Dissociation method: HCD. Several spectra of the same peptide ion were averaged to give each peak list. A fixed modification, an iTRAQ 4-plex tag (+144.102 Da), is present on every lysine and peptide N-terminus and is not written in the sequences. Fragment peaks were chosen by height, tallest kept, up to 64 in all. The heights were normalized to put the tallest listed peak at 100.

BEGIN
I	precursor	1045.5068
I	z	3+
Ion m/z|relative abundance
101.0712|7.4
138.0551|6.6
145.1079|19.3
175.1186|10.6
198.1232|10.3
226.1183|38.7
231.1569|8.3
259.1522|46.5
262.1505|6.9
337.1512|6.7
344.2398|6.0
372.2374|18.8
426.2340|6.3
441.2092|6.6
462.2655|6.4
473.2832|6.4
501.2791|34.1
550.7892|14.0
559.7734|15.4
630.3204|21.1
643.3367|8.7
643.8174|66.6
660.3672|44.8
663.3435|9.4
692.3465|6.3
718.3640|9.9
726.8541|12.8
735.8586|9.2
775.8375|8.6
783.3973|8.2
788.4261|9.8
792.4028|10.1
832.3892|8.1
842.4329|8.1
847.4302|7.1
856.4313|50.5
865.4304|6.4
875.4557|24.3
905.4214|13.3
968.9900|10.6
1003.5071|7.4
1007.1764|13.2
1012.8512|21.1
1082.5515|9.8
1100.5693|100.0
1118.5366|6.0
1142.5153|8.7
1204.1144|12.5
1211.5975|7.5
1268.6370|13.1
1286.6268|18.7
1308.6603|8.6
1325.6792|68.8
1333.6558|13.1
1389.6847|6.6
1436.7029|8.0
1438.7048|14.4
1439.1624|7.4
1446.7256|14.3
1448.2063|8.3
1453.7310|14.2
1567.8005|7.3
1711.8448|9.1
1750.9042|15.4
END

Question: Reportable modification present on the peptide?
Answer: Yes, it has phosphorylation on S11.

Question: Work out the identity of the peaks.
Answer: imm Q = 101.07, intact tag = 145.11, y1+ = 175.12, internal QP-CO = 198.12, internal QP = 226.12, a1+ = 231.16, b1+ = 259.15, y2+ = 262.15, a2+ = 344.24, b2+ = 372.24, internal PSIQ = 426.23, internal QPQS = 441.21, y4+ = 462.27, a3+ = 473.28, b3+ = 501.28, y10++ = 550.79, b9++ = 559.77, b4+ = 630.32, y6-NH3+ = 643.34, b11-H3PO4++ = 643.82, y6+ = 660.37, y12++ = 663.34, b12-H3PO4++ = 692.35, y13-H2O++ = 718.36, b13-H3PO4++ = 735.86, b13-H2O++ = 775.84, y7+ = 788.43, b14-H3PO4++ = 792.40, b14-H2O++ = 832.39, b15-H3PO4++ = 856.43, y8+ = 875.46, b15++ = 905.42, b17-H3PO4++ = 968.99, y9+ = 1003.51, precursor-H3PO4+++ = 1012.85, y10-H2O+ = 1082.55, y10+ = 1100.57, b9+ = 1118.54, y23-H3PO4++ = 1204.11, y11-NH3+ = 1211.60, y24-H3PO4++ = 1268.64, y12-NH3+ = 1308.66, y12+ = 1325.68, y26-H3PO4++ = 1389.68, y13-NH3+ = 1436.70, y13+ = 1453.73, b15-H3PO4+ = 1711.84, y16+ = 1750.90

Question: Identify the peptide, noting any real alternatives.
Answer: NLEEGGSMRVS(ph)PSIQPQPQSQPTSLSR (confidence 0.99)

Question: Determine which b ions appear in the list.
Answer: b1, b2, b3, b4, b9 and b15.

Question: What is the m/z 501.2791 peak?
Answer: The ion at m/z 501.2791 is b3+, corresponding to the first 3 residues (NLE), charge 1+.

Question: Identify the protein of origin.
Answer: Tensin-1 (Tns1, E9Q0S6), residues 144 to 170.

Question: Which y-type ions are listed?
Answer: y1, y2, y4, y6, y7, y8, y9, y10, y12, y13 and y16.